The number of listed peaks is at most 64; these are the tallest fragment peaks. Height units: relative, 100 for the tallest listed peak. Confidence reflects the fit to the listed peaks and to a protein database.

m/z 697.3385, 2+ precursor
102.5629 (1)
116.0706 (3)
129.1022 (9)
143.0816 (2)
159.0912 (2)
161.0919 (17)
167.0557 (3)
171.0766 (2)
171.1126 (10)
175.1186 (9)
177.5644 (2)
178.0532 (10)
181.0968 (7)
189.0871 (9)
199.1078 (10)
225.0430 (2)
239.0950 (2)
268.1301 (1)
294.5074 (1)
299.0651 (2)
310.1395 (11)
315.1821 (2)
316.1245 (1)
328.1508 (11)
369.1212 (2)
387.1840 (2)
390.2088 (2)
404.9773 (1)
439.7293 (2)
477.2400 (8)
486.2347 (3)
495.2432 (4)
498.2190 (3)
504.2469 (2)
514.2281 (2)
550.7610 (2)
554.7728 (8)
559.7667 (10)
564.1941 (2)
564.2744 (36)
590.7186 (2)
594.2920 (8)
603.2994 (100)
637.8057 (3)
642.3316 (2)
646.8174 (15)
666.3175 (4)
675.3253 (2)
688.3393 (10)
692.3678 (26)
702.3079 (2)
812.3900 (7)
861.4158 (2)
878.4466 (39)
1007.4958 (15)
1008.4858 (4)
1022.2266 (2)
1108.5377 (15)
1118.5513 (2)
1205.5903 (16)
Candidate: TSPTEWKSSSQR
Estimated confidence: near certain
Other possibilities: none
Mods: none | Mass error: -0.7 ppm | Explained intensity: 85% | Bond coverage: 10 of 11 | Protein's organism: Homo sapiens | Observed mass: 1392.662 Da | Stretches of unproven order: S10-Q11
Peak identities:
175.1186 → y1
390.2088 → y3
477.2400 → y4
564.2744 → y5
692.3678 → y6
878.4466 → y7
439.7293 → y7^2
1007.4958 → y8
504.2469 → y8^2
1108.5377 → y9
554.7728 → y9^2
1205.5903 → y10
603.2994 → y10^2
646.8174 → y11^2
189.0871 → b2
387.1840 → b4
702.3079 → b6
861.4158 → y7-NH3
495.2432 → y8-H2O^2
594.2920 → y10-H2O^2
637.8057 → y11-H2O^2
171.0766 → b2-H2O
268.1301 → b3-H2O
498.2190 → b5-H2O
812.3900 → b7-H2O
161.0919 → a2
688.3393 → parent-H2O^2
171.1126 → internal-PT-CO
181.0968 → internal-PT-H2O
199.1078 → internal-PT
310.1395 → internal-PTE-H2O
315.1821 → internal-WK
328.1508 → internal-PTE
514.2281 → internal-PTEW
159.0912 → imm. W

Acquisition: The sample was prepared from Homo sapiens. Sample details: material: ejaculated spermatozoa. Proteolysis: trypsin. Fragmentation was carried out by HCD.